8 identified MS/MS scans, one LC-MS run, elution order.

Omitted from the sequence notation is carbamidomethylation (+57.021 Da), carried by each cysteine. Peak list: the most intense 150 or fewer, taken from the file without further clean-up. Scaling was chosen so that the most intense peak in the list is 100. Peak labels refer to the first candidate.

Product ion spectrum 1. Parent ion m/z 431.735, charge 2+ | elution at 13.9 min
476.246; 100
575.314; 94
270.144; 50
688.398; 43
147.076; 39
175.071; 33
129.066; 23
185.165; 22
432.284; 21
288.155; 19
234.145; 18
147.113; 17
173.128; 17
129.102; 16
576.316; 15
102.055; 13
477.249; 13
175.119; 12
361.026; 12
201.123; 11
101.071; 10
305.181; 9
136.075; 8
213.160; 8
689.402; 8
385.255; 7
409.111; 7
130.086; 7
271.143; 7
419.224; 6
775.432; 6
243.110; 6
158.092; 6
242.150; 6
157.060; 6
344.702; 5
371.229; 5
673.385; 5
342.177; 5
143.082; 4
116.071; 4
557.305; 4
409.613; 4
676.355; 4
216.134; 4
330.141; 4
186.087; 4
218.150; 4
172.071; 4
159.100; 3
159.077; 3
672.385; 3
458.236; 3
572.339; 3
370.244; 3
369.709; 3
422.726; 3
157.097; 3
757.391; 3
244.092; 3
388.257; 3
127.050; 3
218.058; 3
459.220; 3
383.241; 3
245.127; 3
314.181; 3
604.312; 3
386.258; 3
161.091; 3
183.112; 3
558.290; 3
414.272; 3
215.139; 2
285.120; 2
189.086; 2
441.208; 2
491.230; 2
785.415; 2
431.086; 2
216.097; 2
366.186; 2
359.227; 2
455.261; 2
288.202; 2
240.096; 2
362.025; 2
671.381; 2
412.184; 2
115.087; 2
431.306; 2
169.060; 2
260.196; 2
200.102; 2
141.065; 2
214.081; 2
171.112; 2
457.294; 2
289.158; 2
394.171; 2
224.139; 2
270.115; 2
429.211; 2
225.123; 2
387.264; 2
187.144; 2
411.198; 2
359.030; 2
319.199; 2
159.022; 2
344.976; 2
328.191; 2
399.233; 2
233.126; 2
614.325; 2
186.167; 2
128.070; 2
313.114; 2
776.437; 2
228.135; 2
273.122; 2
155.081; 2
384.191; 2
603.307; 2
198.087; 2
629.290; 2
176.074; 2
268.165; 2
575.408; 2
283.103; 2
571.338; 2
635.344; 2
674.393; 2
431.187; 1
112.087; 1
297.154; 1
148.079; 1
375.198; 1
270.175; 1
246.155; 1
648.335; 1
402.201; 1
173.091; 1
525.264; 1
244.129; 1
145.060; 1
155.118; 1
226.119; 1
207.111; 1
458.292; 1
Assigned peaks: 129.102 is y1-H2O, 130.086 is y1-NH3, 141.065 is int. AS-H2O, 147.076 is a2, 147.113 is y1, 148.079 is a2 isotope, 157.060 is b2-H2O, 157.097 is int. VG, 158.092 is int. NA-CO, 159.077 is int. AS, 172.071 is int. GN, 173.128 is int. SL-CO, 175.071 is b2, 176.074 is b2 isotope, 183.112 is int. SL-H2O, 185.165 is int. LV-CO, 186.087 is int. NA, 186.167 is int. LV-CO isotope, 201.123 is int. SL, 213.160 is int. LV, 216.134 is y2-H2O, 234.145 is y2, 243.110 is int. GNA, 270.144 is b3-H2O, 288.155 is b3, 289.158 is b3 isotope, 305.181 is y3, 330.141 is int. GNAS, 342.177 is int. VGNA, 344.702 is y7++, 402.201 is y4-NH3, 419.224 is y4, 422.726 is p-H2O++, 458.236 is y5-H2O, 459.220 is y5-NH3, 476.246 is y5, 477.249 is y5 isotope, 557.305 is y6-H2O, 558.290 is b6, 575.314 is y6, 576.316 is y6 isotope, 688.398 is y7, 689.402 is y7 isotope, 775.432 is y8, 776.437 is y8 isotope
Ranking:
* SSLVGNASK: almost certain, 99%
PTMs: none | Explained intensity: 65% | Bond coverage: 8 of 8 | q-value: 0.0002 | Order not shown by the fragments: none

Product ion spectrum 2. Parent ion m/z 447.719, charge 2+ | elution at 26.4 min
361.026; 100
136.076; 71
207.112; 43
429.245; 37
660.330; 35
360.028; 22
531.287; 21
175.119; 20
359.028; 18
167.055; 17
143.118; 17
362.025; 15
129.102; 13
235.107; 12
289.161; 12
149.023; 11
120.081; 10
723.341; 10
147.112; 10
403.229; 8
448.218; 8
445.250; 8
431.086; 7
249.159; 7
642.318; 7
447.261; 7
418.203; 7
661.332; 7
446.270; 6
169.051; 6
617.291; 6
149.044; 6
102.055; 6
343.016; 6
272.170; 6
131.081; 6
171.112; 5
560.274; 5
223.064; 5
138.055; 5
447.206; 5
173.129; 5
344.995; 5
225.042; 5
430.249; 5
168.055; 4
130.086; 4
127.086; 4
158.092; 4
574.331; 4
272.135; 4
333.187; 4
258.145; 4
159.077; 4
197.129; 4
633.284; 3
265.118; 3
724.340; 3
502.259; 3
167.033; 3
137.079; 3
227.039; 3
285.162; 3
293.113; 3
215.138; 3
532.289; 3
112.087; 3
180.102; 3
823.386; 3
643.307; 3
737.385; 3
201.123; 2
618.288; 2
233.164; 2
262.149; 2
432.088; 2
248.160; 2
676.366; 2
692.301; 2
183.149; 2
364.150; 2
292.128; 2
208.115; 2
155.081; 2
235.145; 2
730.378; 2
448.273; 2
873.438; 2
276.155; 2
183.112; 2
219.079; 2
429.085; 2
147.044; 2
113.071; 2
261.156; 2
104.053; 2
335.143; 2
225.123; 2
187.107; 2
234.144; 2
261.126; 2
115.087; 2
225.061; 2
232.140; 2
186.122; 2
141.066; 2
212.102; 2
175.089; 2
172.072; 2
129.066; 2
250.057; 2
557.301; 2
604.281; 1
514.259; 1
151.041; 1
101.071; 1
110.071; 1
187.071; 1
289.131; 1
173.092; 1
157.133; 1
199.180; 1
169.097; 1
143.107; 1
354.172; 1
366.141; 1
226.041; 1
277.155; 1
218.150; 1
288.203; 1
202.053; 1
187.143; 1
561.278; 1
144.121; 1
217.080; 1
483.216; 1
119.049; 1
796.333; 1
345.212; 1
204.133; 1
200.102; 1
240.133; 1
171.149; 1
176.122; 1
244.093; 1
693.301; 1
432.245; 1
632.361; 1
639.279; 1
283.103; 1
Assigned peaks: 102.055 is imm. E, 112.087 is imm. R-NH3, 136.076 is imm. Y, 137.079 is imm. Y isotope, 158.092 is y1-NH3, 175.119 is y1, 176.122 is y1 isotope, 207.112 is a2, 208.115 is a2 isotope, 235.107 is b2, 272.135 is y2-NH3, 289.161 is y2, 364.150 is b3, 418.203 is y3, 514.259 is y4-NH3, 531.287 is y4, 532.289 is y4 isotope, 642.318 is y5-H2O, 643.307 is y5-NH3, 660.330 is y5, 661.332 is y5 isotope, 823.386 is y6
Ranking:
* AYELENR: almost certain, 99%
PTMs: none | Explained intensity: 31% | Bond coverage: 6 of 6 | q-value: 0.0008 | Order not shown by the fragments: none

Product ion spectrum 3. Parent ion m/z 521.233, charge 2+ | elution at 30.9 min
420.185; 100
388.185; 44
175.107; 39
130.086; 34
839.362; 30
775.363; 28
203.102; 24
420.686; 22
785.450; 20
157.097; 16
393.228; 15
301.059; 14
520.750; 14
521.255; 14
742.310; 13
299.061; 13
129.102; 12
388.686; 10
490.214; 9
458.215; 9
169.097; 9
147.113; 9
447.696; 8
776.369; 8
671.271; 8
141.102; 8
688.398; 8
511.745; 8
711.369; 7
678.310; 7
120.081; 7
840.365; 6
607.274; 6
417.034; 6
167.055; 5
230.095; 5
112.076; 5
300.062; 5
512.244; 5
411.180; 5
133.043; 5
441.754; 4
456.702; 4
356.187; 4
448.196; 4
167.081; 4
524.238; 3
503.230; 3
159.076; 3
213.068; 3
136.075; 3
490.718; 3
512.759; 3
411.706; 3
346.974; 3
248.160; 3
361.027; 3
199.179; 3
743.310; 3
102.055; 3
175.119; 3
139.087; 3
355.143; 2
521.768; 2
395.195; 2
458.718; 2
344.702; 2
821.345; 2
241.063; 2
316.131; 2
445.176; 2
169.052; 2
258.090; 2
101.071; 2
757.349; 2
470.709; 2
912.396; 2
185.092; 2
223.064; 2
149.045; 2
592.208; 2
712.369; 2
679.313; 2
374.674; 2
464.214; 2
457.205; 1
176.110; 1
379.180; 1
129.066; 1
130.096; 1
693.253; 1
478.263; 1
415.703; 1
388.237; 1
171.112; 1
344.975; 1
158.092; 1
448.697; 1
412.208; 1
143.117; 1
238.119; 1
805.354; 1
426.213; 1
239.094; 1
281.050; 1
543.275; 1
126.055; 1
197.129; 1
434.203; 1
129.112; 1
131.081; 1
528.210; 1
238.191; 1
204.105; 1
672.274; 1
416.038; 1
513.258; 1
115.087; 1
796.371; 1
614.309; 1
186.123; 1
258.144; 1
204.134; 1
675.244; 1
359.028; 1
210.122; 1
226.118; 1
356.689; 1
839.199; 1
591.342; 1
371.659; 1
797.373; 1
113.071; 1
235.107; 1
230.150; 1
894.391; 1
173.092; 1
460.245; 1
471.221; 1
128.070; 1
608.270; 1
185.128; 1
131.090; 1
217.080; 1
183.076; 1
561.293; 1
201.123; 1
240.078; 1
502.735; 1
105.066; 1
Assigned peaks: 102.055 is imm. E, 129.102 is y1-H2O, 130.086 is y1-NH3, 131.090 is y1-NH3 isotope, 141.102 is int. PA-CO, 147.113 is y1, 169.097 is int. PA, 175.107 is a2, 176.110 is a2 isotope, 185.092 is b2-H2O, 203.102 is b2, 204.105 is b2 isotope, 230.150 is y2-H2O, 248.160 is y2, 316.131 is int. PAM(+15.99), 371.659 is y6++, 388.185 is y7-CH4SO++, 388.686 is y7-CH4SO++ isotope, 395.195 is y3, 411.180 is y7-H2O++, 420.185 is y7++, 420.686 is y7++ isotope, 445.176 is int. PAM(+15.99)E, 470.709 is y8++, 524.238 is y4, 592.208 is int. PAM(+15.99)EM(+15.99), 607.274 is y5-CH4SO, 671.271 is y5, 672.274 is y5 isotope, 678.310 is y6-CH4SO, 679.313 is y6-CH4SO isotope, 693.253 is int. PAM(+15.99)EM(+15.99)T, 742.310 is y6, 743.310 is y6 isotope, 775.363 is y7-CH4SO, 776.369 is y7-CH4SO isotope, 821.345 is y7-H2O, 839.362 is y7, 840.365 is y7 isotope
Ranking:
* TTPAM(+15.99)EM(+15.99)TK: almost certain, 99%
PTMs: oxidation on M5 and oxidation on M7 | Explained intensity: 57% | Bond coverage: 8 of 8 | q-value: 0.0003 | Order not shown by the fragments: none
Likely co-fragmented peptide: CPPPLTTTR/2 at m/z 521.77, with 175.119 is y1, 258.090 is b2, 355.143 is b3, 478.263 is y4, 591.342 is y5, 688.398 is y6, 785.450 is y7

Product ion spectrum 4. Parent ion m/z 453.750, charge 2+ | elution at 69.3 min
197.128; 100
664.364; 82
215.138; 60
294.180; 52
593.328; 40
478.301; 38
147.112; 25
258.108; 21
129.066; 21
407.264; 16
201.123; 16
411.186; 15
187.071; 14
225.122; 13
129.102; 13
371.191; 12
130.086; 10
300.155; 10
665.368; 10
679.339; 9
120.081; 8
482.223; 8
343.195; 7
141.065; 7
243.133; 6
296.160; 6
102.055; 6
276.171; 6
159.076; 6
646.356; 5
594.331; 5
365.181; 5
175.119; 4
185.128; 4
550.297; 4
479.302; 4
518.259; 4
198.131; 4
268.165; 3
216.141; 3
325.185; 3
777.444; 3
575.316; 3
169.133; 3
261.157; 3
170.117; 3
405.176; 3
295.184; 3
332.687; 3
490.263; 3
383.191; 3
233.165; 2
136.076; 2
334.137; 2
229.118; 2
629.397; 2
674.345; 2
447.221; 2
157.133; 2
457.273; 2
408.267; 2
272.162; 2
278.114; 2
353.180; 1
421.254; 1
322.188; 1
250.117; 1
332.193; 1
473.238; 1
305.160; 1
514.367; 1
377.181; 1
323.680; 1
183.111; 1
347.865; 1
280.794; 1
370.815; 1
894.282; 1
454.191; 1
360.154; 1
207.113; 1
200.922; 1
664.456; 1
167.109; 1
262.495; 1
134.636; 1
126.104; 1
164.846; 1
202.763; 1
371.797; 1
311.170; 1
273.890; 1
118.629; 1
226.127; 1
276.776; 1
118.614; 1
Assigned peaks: 102.055 is a1, 120.081 is imm. F, 129.102 is y1-H2O, 130.086 is y1-NH3, 147.112 is y1, 157.133 is int. IA-CO, 159.076 is int. AD-CO, 185.128 is int. IA, 187.071 is int. AD, 215.138 is a2, 216.141 is a2 isotope, 225.122 is b2-H2O, 226.127 is b2-H2O isotope, 233.165 is int. LF-CO, 243.133 is b2, 258.108 is int. ADA, 261.157 is int. LF, 276.171 is y2-H2O, 294.180 is y2, 295.184 is y2 isotope, 296.160 is b3-H2O, 300.155 is int. IAD, 323.680 is y6-H2O++, 332.193 is int. ALF, 332.687 is y6++, 371.191 is int. IADA, 407.264 is y3, 408.267 is y3 isotope, 411.186 is b4-H2O, 447.221 is int. DALF, 478.301 is y4, 479.302 is y4 isotope, 482.223 is b5-H2O, 575.316 is y5-H2O, 593.328 is y5, 594.331 is y5 isotope, 646.356 is y6-H2O, 664.364 is y6, 665.368 is y6 isotope, 777.444 is y7
Ranking:
* EIADALFK: almost certain, 99%
PTMs: none | Explained intensity: 68% | Bond coverage: 7 of 7 | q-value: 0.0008 | Order not shown by the fragments: none

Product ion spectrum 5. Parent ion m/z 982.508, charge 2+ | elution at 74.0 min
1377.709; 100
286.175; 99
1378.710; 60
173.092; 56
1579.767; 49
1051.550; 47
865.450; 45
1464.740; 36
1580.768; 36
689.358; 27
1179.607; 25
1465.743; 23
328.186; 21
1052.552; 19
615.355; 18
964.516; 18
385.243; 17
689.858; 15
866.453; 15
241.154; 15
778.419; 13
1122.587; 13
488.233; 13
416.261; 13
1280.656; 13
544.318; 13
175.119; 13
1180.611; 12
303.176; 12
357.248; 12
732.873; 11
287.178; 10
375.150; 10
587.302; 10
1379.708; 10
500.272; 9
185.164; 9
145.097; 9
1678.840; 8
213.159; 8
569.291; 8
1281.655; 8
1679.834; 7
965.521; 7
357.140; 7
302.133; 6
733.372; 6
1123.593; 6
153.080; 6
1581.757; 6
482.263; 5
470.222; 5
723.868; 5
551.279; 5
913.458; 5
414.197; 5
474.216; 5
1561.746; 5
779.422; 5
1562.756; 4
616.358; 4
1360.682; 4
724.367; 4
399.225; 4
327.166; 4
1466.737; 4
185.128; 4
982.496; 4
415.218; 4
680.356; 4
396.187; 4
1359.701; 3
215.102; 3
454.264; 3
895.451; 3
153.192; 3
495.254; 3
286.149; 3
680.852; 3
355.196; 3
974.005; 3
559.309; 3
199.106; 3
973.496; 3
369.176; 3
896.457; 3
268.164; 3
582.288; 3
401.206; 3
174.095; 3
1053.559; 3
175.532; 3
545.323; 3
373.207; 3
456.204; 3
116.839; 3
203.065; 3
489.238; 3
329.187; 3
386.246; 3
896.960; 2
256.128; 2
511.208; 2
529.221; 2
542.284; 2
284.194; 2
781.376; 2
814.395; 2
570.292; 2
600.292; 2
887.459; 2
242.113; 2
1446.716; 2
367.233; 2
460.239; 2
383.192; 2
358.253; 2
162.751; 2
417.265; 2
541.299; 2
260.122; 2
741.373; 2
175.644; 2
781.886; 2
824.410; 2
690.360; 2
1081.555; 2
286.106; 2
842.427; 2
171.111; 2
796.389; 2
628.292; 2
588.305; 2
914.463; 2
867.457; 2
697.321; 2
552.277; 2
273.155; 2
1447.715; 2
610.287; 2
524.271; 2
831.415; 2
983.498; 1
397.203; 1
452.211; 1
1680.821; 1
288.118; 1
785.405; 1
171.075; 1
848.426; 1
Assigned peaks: 145.097 is a2, 171.111 is int. PT-CO, 173.092 is b2, 174.095 is b2 isotope, 175.119 is y1, 185.128 is int. AL, 185.164 is int. LV-CO, 199.106 is int. PT, 203.065 is int. DS, 213.159 is int. LV, 215.102 is int. VD, 256.128 is int. PTG, 268.164 is b3-H2O, 284.194 is int. ALV, 286.149 is y2-NH3, 286.175 is b3, 287.178 is b3 isotope, 302.133 is int. VDS, 303.176 is y2, 327.166 is int. PTGA, 328.186 is int. LVD, 329.187 is int. LVD isotope, 357.248 is a4, 358.253 is a4 isotope, 367.233 is b4-H2O, 385.243 is b4, 386.246 is b4 isotope, 399.225 is int. ALVD, 414.197 is int. PTGAS, 415.218 is int. LVDS, 416.261 is y3, 417.265 is y3 isotope, 482.263 is b5-H2O, 500.272 is b5, 544.318 is y4, 545.323 is y4 isotope, 559.309 is a6, 569.291 is b6-H2O, 570.292 is b6-H2O isotope, 587.302 is b6, 588.305 is b6 isotope, 615.355 is y5, 616.358 is y5 isotope, 680.356 is y13-H2O++, 680.852 is y13-H2O++ isotope, 689.358 is y13++, 689.858 is y13++ isotope, 690.360 is y13++ 2nd isotope, 723.868 is y14-H2O++, 724.367 is y14-H2O++ isotope, 732.873 is y14++, 733.372 is y14++ isotope, 778.419 is y6, 779.422 is y6 isotope, 781.376 is y15-H2O++, 785.405 is b8, 824.410 is b9-H2O, 831.415 is y16-NH3++, 842.427 is b9, 848.426 is y7-NH3, 865.450 is y7, 866.453 is y7 isotope, 867.457 is y7 2nd isotope, 887.459 is y17-H2O++, 895.451 is b10-H2O, 896.457 is b10-H2O isotope, 913.458 is b10, 914.463 is b10 isotope, 964.516 is y8, 965.521 is y8 isotope, 973.496 is p-H2O++, 974.005 is p-H2O++ isotope, 1051.550 is y9, 1052.552 is y9 isotope, 1053.559 is y9 2nd isotope, 1081.555 is b12-H2O, 1122.587 is y10, 1123.593 is y10 isotope, 1179.607 is y11, 1180.611 is y11 isotope, 1280.656 is y12, 1281.655 is y12 isotope, 1359.701 is y13-H2O, 1360.682 is y13-NH3, 1377.709 is y13, 1378.710 is y13 isotope, 1379.708 is y13 2nd isotope, 1446.716 is y14-H2O, 1447.715 is y14-H2O isotope, 1464.740 is y14, 1465.743 is y14 isotope, 1466.737 is y14 2nd isotope, 1561.746 is y15-H2O, 1562.756 is y15-H2O isotope, 1579.767 is y15, 1580.768 is y15 isotope, 1678.840 is y16, 1679.834 is y16 isotope
Ranking:
* TALVDSPTGASVSYAQLQR: almost certain, 99%
PTMs: none | Explained intensity: 87% | Bond coverage: 17 of 18 | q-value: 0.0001 | Order not shown by the fragments: T1-A2

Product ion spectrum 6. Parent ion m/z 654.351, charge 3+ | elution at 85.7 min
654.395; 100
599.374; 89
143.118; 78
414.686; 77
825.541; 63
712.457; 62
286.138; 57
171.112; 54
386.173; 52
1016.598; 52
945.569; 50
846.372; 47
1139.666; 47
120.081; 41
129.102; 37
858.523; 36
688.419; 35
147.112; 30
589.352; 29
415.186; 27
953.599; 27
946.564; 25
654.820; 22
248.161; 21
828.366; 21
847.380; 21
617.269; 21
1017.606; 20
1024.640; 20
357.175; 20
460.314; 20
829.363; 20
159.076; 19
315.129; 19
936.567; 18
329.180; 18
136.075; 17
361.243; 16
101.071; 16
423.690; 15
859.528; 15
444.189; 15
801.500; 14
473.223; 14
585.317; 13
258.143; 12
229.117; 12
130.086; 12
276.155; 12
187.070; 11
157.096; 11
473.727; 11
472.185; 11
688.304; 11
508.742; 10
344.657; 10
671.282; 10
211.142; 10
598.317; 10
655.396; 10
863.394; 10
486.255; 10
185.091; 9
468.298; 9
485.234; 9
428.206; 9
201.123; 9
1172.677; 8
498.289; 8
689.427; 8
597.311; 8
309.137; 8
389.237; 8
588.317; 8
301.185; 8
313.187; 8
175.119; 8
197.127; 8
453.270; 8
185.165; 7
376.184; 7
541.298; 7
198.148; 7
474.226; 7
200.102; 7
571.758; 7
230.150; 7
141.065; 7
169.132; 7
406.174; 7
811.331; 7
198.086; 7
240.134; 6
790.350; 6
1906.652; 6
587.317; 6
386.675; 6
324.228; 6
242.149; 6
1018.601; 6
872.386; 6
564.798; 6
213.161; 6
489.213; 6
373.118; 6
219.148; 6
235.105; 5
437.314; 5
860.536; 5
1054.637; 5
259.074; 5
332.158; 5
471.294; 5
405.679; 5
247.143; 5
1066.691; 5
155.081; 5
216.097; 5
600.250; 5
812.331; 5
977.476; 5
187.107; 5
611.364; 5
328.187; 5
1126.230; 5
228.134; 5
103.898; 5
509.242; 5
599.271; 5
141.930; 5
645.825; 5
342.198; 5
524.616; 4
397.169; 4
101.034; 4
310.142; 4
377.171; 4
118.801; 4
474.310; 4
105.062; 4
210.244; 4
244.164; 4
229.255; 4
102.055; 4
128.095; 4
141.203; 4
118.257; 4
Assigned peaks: 101.071 is a1, 102.055 is imm. E, 129.102 is y1-H2O, 130.086 is y1-NH3, 147.112 is y1, 198.086 is int. ASG-H2O, 216.097 is int. ASG, 228.134 is int. GVA, 230.150 is y2-H2O, 240.134 is int. TGV-H2O, 248.161 is y2, 258.143 is int. TGV, 259.074 is b2-NH3, 328.187 is int. VEV, 329.180 is int. ATGV, 342.198 is int. LVE, 361.243 is y3, 373.118 is b3-NH3, 460.314 is y4, 472.185 is b4-NH3, 489.213 is b4, 589.352 is y5, 600.250 is b5-NH3, 617.269 is b5, 671.282 is b6-NH3, 688.304 is b6, 688.419 is y6, 689.427 is y6 isotope, 801.500 is y7, 828.366 is b8-H2O, 829.363 is b8-H2O isotope, 846.372 is b8, 847.380 is b8 isotope, 858.523 is y8, 859.528 is y8 isotope, 860.536 is y8 2nd isotope, 945.569 is y9, 946.564 is y9 isotope, 1016.598 is y10, 1017.606 is y10 isotope, 1018.601 is y10 2nd isotope, 1172.677 is y12
Ranking:
* QM(+15.99)NVQATGVASGLVEVITK: almost certain, 99%
PTMs: oxidation on M2 | Explained intensity: 32% | Bond coverage: 15 of 18 | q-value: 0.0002 | Order not shown by the fragments: Q1-V4

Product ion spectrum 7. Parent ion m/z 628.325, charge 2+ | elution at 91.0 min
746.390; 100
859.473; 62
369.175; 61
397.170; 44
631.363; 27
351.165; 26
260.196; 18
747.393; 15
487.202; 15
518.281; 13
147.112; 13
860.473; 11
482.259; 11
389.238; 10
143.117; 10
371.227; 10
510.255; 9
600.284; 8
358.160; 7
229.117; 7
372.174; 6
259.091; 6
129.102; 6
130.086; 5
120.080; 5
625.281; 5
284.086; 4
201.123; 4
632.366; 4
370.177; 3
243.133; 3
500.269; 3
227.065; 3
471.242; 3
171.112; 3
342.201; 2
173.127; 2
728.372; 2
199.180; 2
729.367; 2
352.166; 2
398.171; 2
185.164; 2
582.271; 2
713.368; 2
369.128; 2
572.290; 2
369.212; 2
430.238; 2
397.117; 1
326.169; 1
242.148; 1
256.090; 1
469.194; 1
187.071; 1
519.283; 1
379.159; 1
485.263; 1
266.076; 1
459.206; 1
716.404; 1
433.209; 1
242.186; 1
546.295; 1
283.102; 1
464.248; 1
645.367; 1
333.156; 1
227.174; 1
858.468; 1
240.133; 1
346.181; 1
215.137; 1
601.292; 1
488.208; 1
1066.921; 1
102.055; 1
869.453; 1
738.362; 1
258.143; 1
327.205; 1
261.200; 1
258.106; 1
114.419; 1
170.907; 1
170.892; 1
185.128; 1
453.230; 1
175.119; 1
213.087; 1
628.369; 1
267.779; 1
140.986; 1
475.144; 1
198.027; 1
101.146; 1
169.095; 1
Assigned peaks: 102.055 is imm. E, 129.102 is y1-H2O, 130.086 is y1-NH3, 143.117 is int. GL-CO, 147.112 is y1, 171.112 is int. GL, 199.180 is int. LI-CO, 201.123 is int. ID-CO, 215.137 is int. LE-CO, 227.065 is b2, 227.174 is int. LI, 229.117 is int. ID, 242.186 is y2-H2O, 243.133 is int. LE, 256.090 is a3, 259.091 is int. EE, 260.196 is y2, 261.200 is y2 isotope, 266.076 is b3-H2O, 284.086 is b3, 342.201 is int. LID, 358.160 is int. DLE, 369.175 is a4, 370.177 is a4 isotope, 371.227 is y3-H2O, 372.174 is int. LEE, 379.159 is b4-H2O, 389.238 is y3, 397.170 is b4, 398.171 is b4 isotope, 430.238 is y7++, 471.242 is int. IDLE, 482.259 is a5, 487.202 is int. DLEE, 488.208 is int. DLEE isotope, 500.269 is y4-H2O, 510.255 is b5, 518.281 is y4, 519.283 is y4 isotope, 625.281 is b6, 631.363 is y5, 632.366 is y5 isotope, 738.362 is b7, 746.390 is y6, 747.393 is y6 isotope, 859.473 is y7, 860.473 is y7 isotope
Ranking:
* (-17.03)-QDGLIDLEELK: almost certain, 99%
PTMs: cyclisation to pyroglutamate on the N-terminus | Explained intensity: 85% | Bond coverage: 9 of 10 | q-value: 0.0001 | Order not shown by the fragments: Q1-D2

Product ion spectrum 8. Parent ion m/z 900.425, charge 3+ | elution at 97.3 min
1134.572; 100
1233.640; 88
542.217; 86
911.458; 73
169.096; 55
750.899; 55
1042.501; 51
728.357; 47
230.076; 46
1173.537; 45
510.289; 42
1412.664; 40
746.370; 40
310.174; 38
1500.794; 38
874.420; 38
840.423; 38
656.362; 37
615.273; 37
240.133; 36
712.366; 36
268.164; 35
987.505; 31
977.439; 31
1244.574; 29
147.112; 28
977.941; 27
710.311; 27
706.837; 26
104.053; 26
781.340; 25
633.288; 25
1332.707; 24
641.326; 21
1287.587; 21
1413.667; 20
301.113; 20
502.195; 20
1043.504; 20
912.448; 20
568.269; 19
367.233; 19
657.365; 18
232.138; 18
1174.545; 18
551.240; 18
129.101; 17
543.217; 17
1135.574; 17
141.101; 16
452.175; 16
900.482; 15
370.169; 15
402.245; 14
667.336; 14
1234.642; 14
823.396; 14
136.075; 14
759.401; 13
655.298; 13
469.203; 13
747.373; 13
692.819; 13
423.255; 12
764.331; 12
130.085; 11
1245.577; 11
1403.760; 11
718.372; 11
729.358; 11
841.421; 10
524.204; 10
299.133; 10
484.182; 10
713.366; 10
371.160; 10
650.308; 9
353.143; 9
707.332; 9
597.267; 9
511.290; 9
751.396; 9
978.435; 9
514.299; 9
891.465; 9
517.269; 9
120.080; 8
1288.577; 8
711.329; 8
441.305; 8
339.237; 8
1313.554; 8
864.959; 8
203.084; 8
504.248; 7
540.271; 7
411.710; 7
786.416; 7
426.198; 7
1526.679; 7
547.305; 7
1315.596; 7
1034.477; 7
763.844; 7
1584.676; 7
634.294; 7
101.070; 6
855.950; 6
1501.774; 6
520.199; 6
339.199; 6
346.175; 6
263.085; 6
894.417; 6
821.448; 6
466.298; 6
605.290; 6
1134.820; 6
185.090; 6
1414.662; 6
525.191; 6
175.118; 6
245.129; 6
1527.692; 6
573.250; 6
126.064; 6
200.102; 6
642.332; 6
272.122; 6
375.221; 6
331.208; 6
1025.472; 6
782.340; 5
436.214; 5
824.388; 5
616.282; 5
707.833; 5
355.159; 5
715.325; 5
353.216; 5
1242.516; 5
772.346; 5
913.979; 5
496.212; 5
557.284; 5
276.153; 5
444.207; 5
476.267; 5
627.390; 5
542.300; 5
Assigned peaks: 101.070 is imm. Q, 104.053 is imm. M, 129.101 is y1-H2O, 130.085 is y1-NH3, 136.075 is imm. Y, 147.112 is y1, 240.133 is int. PAA, 299.133 is int. PSN, 310.174 is y2, 346.175 is int. TML, 355.159 is int. DPAA, 370.169 is int. PSNA, 411.710 is y7-H2O++, 423.255 is y3, 502.195 is b5-H2O, 510.289 is y4, 511.290 is y4 isotope, 520.199 is b5, 542.217 is int. PSNAGD, 543.217 is int. PSNAGD isotope, 573.250 is int. PAAMMA, 605.290 is a6, 615.273 is b6-H2O, 616.282 is b6-H2O isotope, 633.288 is b6, 634.294 is b6 isotope, 641.326 is y5, 642.332 is y5 isotope, 706.837 is y13++, 707.332 is y13++ isotope, 707.833 is y13++ 2nd isotope, 712.366 is y6, 713.366 is y6 isotope, 718.372 is a7, 728.357 is b7-H2O, 729.358 is b7-H2O isotope, 746.370 is b7, 747.373 is b7 isotope, 823.396 is y7-NH3, 840.423 is y7, 841.421 is y7 isotope, 894.417 is p-H2O+++, 911.458 is y8, 912.448 is b9-H2O, 977.439 is y19++, 977.941 is y19++ isotope, 978.435 is y19++ 2nd isotope, 1025.472 is y9-NH3, 1042.501 is y9, 1043.504 is y9 isotope, 1173.537 is y10, 1174.545 is y10 isotope, 1244.574 is y11, 1245.577 is y11 isotope, 1287.587 is b13, 1315.596 is y12, 1412.664 is y13, 1413.667 is y13 isotope, 1414.662 is y13 2nd isotope
Ranking:
* EGTTMLLPSNAGDPAAMMAQAMSIYK: almost certain, 99%
PTMs: none | Explained intensity: 49% | Bond coverage: 16 of 25 | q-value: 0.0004 | Order not shown by the fragments: E1-M5, P8-D13
Likely co-fragmented peptide: DNAPAVVFIDELDAVGR/2 at m/z 900.96, with 175.118 is y1, 230.076 is b2, 232.138 is y2, 301.113 is b3, 331.208 is y3, 402.245 is y4, 469.203 is b5, 517.269 is y5, 568.269 is b6, 667.336 is b7, 874.420 is y8, 987.505 is y9, 1134.572 is y10, 1233.640 is y11, 1332.707 is y12, 1500.794 is y14

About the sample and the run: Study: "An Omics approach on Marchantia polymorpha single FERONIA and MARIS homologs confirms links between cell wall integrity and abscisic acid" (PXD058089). The sample is from Marchantia polymorpha. Recorded for this sample: run type: fraction series; material: thallus with rhizoids; pooled conditions: Tak-1, Tak-2, Mpfer-1, Mpmri-1; extract: strong cation exchange fractionation; fraction: SCX fraction 5. Digestion enzyme: trypsin. Fragmentation by HCD; spectra measured on Q Exactive Plus.